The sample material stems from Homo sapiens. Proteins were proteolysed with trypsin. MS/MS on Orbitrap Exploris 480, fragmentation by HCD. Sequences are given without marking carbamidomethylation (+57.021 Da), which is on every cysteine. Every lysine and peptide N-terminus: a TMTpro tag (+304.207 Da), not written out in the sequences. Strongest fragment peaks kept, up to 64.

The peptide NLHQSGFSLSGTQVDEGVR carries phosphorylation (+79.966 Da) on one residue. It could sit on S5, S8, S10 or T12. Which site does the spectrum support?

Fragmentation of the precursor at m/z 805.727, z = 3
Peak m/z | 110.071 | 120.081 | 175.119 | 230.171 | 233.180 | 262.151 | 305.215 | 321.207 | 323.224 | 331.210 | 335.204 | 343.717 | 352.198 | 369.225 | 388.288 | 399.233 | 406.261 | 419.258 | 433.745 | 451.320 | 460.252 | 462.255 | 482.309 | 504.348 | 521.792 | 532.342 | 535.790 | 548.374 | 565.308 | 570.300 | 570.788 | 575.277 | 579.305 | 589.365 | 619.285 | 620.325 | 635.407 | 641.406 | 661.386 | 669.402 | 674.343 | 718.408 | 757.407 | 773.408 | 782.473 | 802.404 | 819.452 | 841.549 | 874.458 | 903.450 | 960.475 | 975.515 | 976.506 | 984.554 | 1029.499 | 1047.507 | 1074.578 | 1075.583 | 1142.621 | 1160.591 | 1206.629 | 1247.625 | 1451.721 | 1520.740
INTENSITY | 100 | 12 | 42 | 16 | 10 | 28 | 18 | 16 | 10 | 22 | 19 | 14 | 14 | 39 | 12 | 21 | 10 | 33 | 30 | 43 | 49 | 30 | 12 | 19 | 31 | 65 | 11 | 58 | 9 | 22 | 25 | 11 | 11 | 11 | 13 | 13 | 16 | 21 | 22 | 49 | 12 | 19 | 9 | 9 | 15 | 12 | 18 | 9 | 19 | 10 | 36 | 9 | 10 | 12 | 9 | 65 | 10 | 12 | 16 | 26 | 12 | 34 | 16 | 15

The location is S5: NLHQS[Phospho]GFSLSGTQVDEGVR. Supporting ion data: y12 at 1247.625 and y14 at 1451.721. Fit: S5, not S8. Looking at y10 at 1047.507, y11 at 1160.591 and y12 at 1247.625, the match is with S5, not with S10. What is seen for y9 at 960.475, y10 at 1047.507 and y12 at 1247.625 fits S5 and does not fit T12.

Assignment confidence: 0.99
Annotated peaks: 110.071 -> imm. H, 120.081 -> imm. F, 175.119 -> y1, 305.215 -> whole tag, 331.210 -> y3, 335.204 -> b3 2+, 399.233 -> b4 2+, 419.258 -> b1, 433.745 -> b5-H3PO4 2+, 460.252 -> y4, 462.255 -> b6-H3PO4 2+, 504.348 -> a2, 532.342 -> b2, 535.790 -> b7-H3PO4 2+, 575.277 -> y5, 579.305 -> b8-H3PO4 2+, 619.285 -> b8-H2O 2+, 641.406 -> a3, 669.402 -> b3, 674.343 -> y6, 802.404 -> y7, 903.450 -> y8, 960.475 -> y9, 1029.499 -> y10-H2O, 1047.507 -> y10, 1160.591 -> y11, 1247.625 -> y12, 1451.721 -> y14, 1520.740 -> y15-H3PO4